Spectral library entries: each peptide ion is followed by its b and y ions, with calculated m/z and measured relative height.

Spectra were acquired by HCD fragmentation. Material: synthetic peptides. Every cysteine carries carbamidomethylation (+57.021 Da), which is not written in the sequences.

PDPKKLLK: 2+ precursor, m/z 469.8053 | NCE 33
147.113/0.320 [y1]
213.087/0.680 [b2]
260.197/0.100 [y2]
363.765/0.710 [y6++]
373.281/0.100 [y3]
396.753/0.020 [b7++]
421.279/0.040 [y7++]
438.235/0.020 [b4]
501.376/0.180 [y4]
566.330/0.020 [b5]
629.471/0.120 [y5]
679.414/0.040 [b6]
726.524/1.000 [y6]
841.551/0.130 [y7]

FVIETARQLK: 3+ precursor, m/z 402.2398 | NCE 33
147.113/0.130 [y1]
247.144/0.080 [b2]
260.197/0.040 [y2]
272.682/0.030 [y4++]
358.724/0.100 [y6++]
388.255/0.020 [y3]
423.246/0.160 [y7++]
479.788/0.330 [y8++]
529.322/0.060 [y9++]
544.357/1.000 [y4]
615.394/0.130 [y5]
716.441/0.590 [y6]
845.484/0.660 [y7]
958.568/0.050 [y8]

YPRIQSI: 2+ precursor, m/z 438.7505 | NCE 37
132.102/1.000 [y1]
219.134/0.300 [y2]
417.224/0.390 [b3]
530.309/0.500 [b4]
658.367/0.240 [b5]
713.430/1.000 [y6]
745.399/0.260 [b6]

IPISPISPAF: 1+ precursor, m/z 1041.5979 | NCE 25
211.144/0.070 [b2]
324.228/0.040 [b3]
334.176/0.320 [y3]
411.260/0.270 [b4]
421.208/0.250 [y4]
508.313/0.170 [b5]
621.397/0.490 [b6]
631.345/1.000 [y6]
708.429/0.850 [b7]
718.377/0.510 [y7]
805.482/0.040 [b8]
831.461/0.020 [y8]
876.519/0.230 [b9]
928.514/0.200 [y9]

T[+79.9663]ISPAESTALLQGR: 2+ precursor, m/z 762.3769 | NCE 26
175.119/0.020 [y1]
232.140/0.090 [y2]
295.105/0.210 [b2]
360.199/0.160 [y3]
382.137/0.130 [b3]
473.283/0.160 [y4]
571.812/1.000 [y11++]
586.367/0.110 [y5]
615.328/0.510 [y12++]
657.404/0.140 [y6]
758.452/0.140 [y7]
845.484/0.350 [y8]
974.527/0.200 [y9]
1045.564/0.170 [y10]
1142.616/0.850 [y11]
1229.648/0.240 [y12]

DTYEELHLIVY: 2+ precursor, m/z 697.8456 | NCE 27
182.081/0.810 [y1]
217.082/0.190 [b2]
281.150/0.800 [y2]
380.145/0.030 [b3]
444.690/0.070 [b7++]
501.232/0.130 [b8++]
509.188/0.030 [b4]
557.774/0.030 [b9++]
589.808/0.020 [y9++]
638.230/0.040 [b5]
644.377/0.040 [y5]
751.314/0.050 [b6]
757.461/0.020 [y6]
886.503/0.050 [y7]
888.373/0.320 [b7]
1001.457/0.870 [b8]
1015.546/0.090 [y8]
1114.542/1.000 [b9]
1178.609/0.080 [y9]
1213.610/0.360 [b10]

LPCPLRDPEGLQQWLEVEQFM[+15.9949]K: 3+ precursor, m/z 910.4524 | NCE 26
147.113/0.074 [y1]
211.144/0.148 [b2]
294.148/0.148 [y2]
371.175/0.315 [b3]
426.723/0.037 [b7++]
441.217/0.204 [y3]
468.228/0.037 [b4]
520.260/0.037 [y8++]
539.771/0.093 [b9++]
568.282/0.148 [b10++]
569.275/0.241 [y4]
581.312/0.019 [b5]
613.300/0.037 [y9++]
624.824/0.148 [b11++]
677.329/0.074 [y10++]
688.853/0.500 [b12++]
698.318/0.389 [y5]
737.413/0.074 [b6]
741.358/0.093 [y11++]
752.882/1.000 [b13++]
797.386/0.463 [y6]
797.900/0.037 [y12++]
845.922/0.667 [b14++]
852.440/0.241 [b7]
902.464/0.333 [b15++]
926.429/0.815 [y7]
939.459/0.130 [y15++]
966.985/0.296 [b16++]
1016.520/0.111 [b17++]
1039.513/0.871 [y8]
1078.535/0.130 [b9]
1081.041/0.111 [b18++]
1135.556/0.204 [b10]
1145.070/0.074 [b19++]
1180.091/0.407 [y19++]
1218.604/0.056 [b20++]
1225.592/0.537 [y9]
1248.641/0.389 [b11]
1260.107/0.241 [y20++]
1308.633/0.037 [y21++]
1353.651/0.222 [y10]
1376.699/0.259 [b12]
1481.709/0.074 [y11]
1504.758/0.204 [b13]
1690.837/0.019 [b14]

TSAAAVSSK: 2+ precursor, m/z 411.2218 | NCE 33
147.113/0.400 [y1]
189.087/0.370 [b2]
234.145/0.390 [y2]
260.124/0.080 [b3]
321.177/1.000 [y3]
331.161/0.030 [b4]
420.245/0.390 [y4]
491.282/0.510 [y5]
562.320/0.700 [y6]
633.357/0.690 [y7]
720.389/0.270 [y8]

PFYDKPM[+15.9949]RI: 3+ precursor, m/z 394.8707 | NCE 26
245.128/0.150 [b2]
266.649/0.100 [y4++]
288.203/0.020 [y2]
330.697/0.170 [y5++]
388.210/0.130 [y6++]
408.192/0.030 [b3]
435.238/0.040 [y3]
469.742/0.710 [y7++]
523.219/0.080 [b4]
532.291/0.520 [y4]
543.276/1.000 [y8++]
651.314/0.020 [b5]
660.386/0.100 [y5]
775.413/0.180 [y6]
938.476/0.020 [y7]

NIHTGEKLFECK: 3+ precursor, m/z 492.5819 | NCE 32
147.113/0.140 [y1]
228.134/0.100 [b2]
292.131/0.030 [y4++]
307.143/0.790 [y2]
348.673/0.060 [y5++]
365.193/0.180 [b3]
390.704/0.010 [b7++]
412.720/0.070 [y6++]
436.186/0.230 [y3]
447.246/0.010 [b8++]
466.241/0.060 [b4]
505.752/0.120 [y8++]
523.262/0.040 [b5]
556.276/0.440 [y9++]
583.254/1.000 [y4]
624.806/0.920 [y10++]
652.305/0.180 [b6]
681.348/0.040 [y11++]
696.339/0.450 [y5]
780.400/0.110 [b7]
824.433/0.080 [y6]
893.484/0.010 [b8]
953.476/0.020 [y7]
1010.498/0.180 [y8]
1111.545/0.180 [y9]

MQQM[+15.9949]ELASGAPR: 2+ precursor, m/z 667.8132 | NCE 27
175.119/0.050 [y1]
260.106/0.830 [b2]
272.172/0.560 [y2]
343.209/0.120 [y3]
388.165/0.320 [b3]
400.230/0.390 [y4]
474.234/0.030 [y9++]
487.262/0.760 [y5]
535.200/0.150 [b4]
538.264/0.520 [y10++]
558.299/1.000 [y6]
602.293/0.190 [y11++]
664.243/0.140 [b5]
671.383/0.540 [y7]
777.327/0.100 [b6]
800.426/0.590 [y8]
848.364/0.100 [b7]
935.396/0.040 [b8]
947.461/0.610 [y9]
992.418/0.020 [b9]
1063.455/0.080 [b10]
1075.520/0.910 [y10]
1203.579/0.040 [y11]

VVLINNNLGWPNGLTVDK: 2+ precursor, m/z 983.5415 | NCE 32
147.113/0.070 [y1]
199.144/0.520 [b2]
262.140/0.130 [y2]
312.228/0.470 [b3]
361.208/0.060 [y3]
462.256/0.210 [y4]
632.361/0.120 [y6]
746.404/0.040 [y7]
843.457/1.000 [y8]
1029.536/0.120 [y9]
1086.558/0.330 [y10]
1199.642/0.120 [y11]
1313.685/0.070 [y12]
1427.728/0.070 [y13]
1541.771/0.130 [y14]